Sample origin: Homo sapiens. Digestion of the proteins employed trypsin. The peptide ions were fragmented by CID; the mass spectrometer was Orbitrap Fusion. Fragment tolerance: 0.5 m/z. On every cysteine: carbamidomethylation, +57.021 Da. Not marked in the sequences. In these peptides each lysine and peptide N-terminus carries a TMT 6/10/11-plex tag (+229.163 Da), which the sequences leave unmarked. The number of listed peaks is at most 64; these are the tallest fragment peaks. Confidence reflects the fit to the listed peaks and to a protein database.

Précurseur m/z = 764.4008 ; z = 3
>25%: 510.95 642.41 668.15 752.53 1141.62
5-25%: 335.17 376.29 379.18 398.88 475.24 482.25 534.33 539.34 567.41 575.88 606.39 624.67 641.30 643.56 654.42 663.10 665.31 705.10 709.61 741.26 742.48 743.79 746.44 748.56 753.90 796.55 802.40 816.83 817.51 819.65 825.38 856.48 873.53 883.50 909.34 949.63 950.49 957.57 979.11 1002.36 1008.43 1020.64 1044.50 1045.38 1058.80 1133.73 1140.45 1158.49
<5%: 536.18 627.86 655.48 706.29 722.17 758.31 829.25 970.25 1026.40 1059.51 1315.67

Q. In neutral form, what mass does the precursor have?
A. The m/z less the proton mass (1.00728), all multiplied by 3, is 2290.181 Da.

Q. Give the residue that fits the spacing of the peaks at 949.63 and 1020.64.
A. The gap amounts to 71.01; the matching residue is alanine (A) at residue mass 71.04.

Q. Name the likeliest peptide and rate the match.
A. VSIIPPIALNSTDSDGFCR (0.99)

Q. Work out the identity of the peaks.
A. y2 at 335.17, y3 at 482.25, b8^2 at 510.95, y4 at 539.34, b9^2 at 567.41, b10^2 at 624.67, b4 at 642.41, b4 iso1 at 643.56, y5 at 654.42, y5 iso1 at 655.48, b11^2 at 668.15, b12-18^2 at 709.61, y6 at 741.26, b14^2 at 819.65, y15^2 at 825.38, y7 at 856.48, b7 at 949.63, b7 iso1 at 950.49, y8 at 957.57, b17-18^2 at 970.25, b17^2 at 979.11, b8 at 1020.64, y9 at 1044.50, y9 iso1 at 1045.38, b9 at 1133.73, y10-18 at 1140.45, y10 at 1158.49

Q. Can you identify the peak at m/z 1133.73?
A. The m/z 1133.73 peak is b9, meaning the first 9 residues (VSIIPPIAL), charge 1+.

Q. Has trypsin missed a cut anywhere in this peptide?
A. Missed cleavages: none.

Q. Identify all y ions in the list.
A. y2, y3, y4, y5, y6, y7, y8, y9, y10 and y15.